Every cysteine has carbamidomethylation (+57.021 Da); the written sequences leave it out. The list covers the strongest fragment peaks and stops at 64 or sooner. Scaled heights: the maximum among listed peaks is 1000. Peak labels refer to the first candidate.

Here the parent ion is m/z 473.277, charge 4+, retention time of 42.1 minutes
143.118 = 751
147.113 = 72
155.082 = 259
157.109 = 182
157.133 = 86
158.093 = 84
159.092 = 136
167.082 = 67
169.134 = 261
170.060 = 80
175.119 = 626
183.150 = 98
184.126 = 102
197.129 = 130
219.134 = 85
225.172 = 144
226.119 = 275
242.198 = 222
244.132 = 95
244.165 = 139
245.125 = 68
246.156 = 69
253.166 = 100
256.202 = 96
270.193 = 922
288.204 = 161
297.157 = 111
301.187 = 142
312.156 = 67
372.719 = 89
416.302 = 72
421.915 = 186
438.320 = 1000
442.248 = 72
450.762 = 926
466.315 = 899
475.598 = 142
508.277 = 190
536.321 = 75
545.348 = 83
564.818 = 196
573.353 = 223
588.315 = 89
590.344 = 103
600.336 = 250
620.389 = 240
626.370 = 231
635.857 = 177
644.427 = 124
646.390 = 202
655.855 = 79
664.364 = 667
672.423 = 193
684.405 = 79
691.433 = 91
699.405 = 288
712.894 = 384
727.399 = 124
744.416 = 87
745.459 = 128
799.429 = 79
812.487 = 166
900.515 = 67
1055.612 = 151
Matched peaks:
155.082 → PG internal
157.109 → y1-H2O
158.093 → y1-NH3
169.134 → PV-CO internal
175.119 → y1
184.126 → b3²⁺
197.129 → PV internal
226.119 → PGA internal
242.198 → a2
253.166 → b2-NH3
270.193 → b2
297.157 → PGAA internal
372.719 → y5²⁺
438.320 → a4
442.248 → y7-NH3²⁺
450.762 → y7²⁺
466.315 → b4
475.598 → y13³⁺
508.277 → y8²⁺
564.818 → y9²⁺
590.344 → y4-NH3
600.336 → y10²⁺
620.389 → b6
635.857 → y11²⁺
655.855 → y12-NH3²⁺
664.364 → y12²⁺
691.433 → b7
712.894 → y13²⁺
727.399 → y5-NH3
900.515 → y7
Candidates, best first:
  RLPVPGAALDGVHYLRR (very high, 99%)
Matched intensity: 65%; Bonds covered: 11 of 16; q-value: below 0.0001; Residues the ladder does not order: R1-L2, G11-V12, H13-R16

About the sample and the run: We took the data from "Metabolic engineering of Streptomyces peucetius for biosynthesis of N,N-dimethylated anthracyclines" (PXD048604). Derived from Streptomyces peucetius subsp. caesius. Cleaved with trypsin. MS2 spectra: HCD, acquired on Q Exactive HF.